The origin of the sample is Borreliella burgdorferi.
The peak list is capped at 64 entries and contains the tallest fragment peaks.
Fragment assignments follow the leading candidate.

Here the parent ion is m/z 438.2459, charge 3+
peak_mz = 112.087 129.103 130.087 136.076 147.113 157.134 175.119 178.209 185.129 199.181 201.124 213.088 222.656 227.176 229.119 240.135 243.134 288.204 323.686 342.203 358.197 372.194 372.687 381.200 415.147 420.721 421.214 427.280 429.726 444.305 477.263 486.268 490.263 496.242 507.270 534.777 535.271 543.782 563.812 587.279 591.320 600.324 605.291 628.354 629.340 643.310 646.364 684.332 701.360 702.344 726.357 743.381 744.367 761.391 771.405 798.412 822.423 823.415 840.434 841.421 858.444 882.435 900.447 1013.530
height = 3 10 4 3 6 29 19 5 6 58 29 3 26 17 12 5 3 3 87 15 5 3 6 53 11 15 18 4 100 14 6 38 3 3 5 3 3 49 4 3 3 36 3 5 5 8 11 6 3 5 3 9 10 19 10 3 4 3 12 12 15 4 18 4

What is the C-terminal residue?
Lysine, symbol K.

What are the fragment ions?
y1 +K (147.113), y7 (858.444), y7++ (429.726), y8++ +L (486.268), y10++ +DL (600.324), b2 +ID (229.119), b3 +L (342.203), y1-H2O (129.103), y1-NH3 (130.087), y7-H2O (840.434), y7-NH3 (841.421), y7-H2O++ (420.721), y7-NH3++ (421.214), y8-H2O++ (477.263), y10-H2O++ (591.320), a2 (201.124)

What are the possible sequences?
IDLLFKGLVS(ph)K, probability 95%